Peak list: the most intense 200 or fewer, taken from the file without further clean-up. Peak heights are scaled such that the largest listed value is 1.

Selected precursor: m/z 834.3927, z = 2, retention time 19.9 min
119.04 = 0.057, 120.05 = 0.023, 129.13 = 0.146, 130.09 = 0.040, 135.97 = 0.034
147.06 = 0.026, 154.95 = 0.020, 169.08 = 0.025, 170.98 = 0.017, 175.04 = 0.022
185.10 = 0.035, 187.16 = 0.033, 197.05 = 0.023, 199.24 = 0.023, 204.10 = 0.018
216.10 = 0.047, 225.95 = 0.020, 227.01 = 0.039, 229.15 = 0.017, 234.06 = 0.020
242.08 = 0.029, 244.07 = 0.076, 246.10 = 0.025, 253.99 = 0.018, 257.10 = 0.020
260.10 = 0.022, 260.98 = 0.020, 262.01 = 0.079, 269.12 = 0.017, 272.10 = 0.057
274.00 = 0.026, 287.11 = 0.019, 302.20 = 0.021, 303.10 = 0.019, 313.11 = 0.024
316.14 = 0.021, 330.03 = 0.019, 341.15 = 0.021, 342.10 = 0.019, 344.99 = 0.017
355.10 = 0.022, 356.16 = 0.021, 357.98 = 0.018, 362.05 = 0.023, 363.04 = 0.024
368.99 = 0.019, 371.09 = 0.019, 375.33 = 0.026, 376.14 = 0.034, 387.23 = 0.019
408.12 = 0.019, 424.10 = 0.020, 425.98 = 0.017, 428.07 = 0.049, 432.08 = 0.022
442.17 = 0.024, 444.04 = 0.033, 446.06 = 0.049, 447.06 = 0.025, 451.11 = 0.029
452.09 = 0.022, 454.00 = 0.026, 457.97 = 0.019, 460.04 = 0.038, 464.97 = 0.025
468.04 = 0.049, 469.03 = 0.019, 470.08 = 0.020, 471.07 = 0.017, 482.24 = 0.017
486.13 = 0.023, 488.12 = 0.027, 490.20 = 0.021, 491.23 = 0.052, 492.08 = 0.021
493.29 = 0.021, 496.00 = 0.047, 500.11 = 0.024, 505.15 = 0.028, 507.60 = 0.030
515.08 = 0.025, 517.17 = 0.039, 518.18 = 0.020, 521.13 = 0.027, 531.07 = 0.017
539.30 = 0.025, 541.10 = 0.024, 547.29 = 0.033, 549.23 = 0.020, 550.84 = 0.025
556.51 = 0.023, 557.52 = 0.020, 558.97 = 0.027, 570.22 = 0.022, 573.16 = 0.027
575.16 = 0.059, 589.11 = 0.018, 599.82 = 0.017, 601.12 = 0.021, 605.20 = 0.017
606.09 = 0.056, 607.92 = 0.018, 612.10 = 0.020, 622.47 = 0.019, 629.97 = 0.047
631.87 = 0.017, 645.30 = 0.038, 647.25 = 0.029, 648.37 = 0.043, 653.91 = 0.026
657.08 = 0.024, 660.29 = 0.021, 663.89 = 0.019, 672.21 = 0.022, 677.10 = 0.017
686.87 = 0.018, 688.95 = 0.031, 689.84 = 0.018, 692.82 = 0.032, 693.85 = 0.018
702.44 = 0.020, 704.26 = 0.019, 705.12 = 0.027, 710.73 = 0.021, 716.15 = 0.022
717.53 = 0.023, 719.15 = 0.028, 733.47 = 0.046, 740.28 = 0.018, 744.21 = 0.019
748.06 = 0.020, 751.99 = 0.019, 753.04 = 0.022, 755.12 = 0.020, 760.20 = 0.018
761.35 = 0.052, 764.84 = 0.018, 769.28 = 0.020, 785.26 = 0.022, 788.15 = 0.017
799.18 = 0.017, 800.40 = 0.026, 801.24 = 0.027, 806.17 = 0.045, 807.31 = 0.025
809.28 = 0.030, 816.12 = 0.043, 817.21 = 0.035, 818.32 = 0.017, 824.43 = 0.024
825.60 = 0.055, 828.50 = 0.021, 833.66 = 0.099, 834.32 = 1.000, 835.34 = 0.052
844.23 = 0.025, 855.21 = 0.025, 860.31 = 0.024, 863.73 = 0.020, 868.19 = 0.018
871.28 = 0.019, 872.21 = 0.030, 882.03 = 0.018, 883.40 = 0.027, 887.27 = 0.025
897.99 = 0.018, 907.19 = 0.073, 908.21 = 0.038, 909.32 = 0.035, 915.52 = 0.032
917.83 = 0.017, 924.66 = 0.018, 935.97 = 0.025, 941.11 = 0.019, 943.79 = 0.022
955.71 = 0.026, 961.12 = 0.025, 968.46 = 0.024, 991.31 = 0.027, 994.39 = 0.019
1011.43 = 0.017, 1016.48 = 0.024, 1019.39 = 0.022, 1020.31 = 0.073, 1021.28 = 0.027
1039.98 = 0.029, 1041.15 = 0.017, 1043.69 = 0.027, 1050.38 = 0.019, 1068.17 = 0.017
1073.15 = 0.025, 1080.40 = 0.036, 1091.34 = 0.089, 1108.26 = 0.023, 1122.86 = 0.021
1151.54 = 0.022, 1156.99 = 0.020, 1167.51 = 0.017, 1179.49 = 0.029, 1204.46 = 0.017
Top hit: TC(+57.02)TTLALTTVDNN(+0.98)DK
Chance of being right: 0.50
Other possibilities: TC(+57.02)TTLALTTVDN(+0.98)NDK (confidence 0.45)
These differ only in where the modification sits.
Protein's organism: Drosophila melanogaster; Neutral mass: 1666.771 Da
Fragment annotation (first sequence): y1 = 147.06, b3-H2O = 344.99, b3 = 363.04, b4-H2O = 446.06, y4 = 491.23, y4 13C = 492.08, y5 = 606.09, y6 = 705.12, b7 = 761.35, y7 = 806.17, y7 13C = 807.31, precursor-H2O++ = 825.60, y8 = 907.19, y8 13C = 908.21, y9 = 1020.31, y9 13C = 1021.28, y10 = 1091.34, y11 = 1204.46

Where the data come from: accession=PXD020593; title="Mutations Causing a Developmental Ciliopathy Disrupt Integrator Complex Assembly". The study covers Drosophila melanogaster and Homo sapiens. Recorded for this sample: strain: S2. Protease for the digest: trypsin. Measured on Orbitrap Fusion. Fragment tolerance: 0.5 m/z.